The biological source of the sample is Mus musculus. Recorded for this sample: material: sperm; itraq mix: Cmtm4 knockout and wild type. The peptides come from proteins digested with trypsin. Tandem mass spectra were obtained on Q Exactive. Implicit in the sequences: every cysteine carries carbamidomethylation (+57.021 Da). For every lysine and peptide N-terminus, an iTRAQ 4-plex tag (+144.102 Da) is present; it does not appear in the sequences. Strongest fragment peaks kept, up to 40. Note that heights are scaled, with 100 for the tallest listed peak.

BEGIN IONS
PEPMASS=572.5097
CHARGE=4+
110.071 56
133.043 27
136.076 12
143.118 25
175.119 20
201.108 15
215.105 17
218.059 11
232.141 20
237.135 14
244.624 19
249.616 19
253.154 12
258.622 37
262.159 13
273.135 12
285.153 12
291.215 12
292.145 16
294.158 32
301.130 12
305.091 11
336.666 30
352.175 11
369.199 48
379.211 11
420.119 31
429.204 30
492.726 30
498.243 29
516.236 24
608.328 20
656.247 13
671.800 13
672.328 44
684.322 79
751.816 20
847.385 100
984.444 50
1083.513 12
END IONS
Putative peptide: M[+15.9949]HSVGICGSDVHYWEHGR - 0.99
Modified residues: oxidation on M1; Chemical formula: C95[13C]3H143N30[15N]O29S2; Monoisotopic mass: 2286.0180 Da; Mass error: -3.6 ppm; Intensity explained: 84%; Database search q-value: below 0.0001; Protein match: Sorbitol dehydrogenase (Sord, Q64442); Protein positions: 39-56; Taxon: Mus musculus
Fragment matches:
| m/z | ion |
|---|---|
| 110.071 | imm(H) |
| 133.043 | imm(C(cam)) |
| 136.076 | imm(Y) |
| 175.119 | y1 |
| 215.105 | b2^2 |
| 218.059 | int(CG) |
| 232.141 | y2 |
| 237.135 | int(VH) |
| 249.616 | b3-H2O^2 |
| 258.622 | b3^2 |
| 273.135 | int(HY-CO) |
| 292.145 | b1 |
| 301.130 | int(HY) |
| 305.091 | int(CGS) |
| 336.666 | b5^2 |
| 352.175 | y3-NH3 |
| 369.199 | y3 |
| 420.119 | int(CGSD) |
| 429.204 | b2 |
| 492.726 | y7^2 |
| 498.243 | y4 |
| 516.236 | b3 |
| 608.328 | b5-CH4SO |
| 671.800 | y11^2 |
| 672.328 | b5 |
| 684.322 | y5 |
| 751.816 | y12^2 |
| 847.385 | y6 |
| 984.444 | y7 |
| 1083.513 | y8 |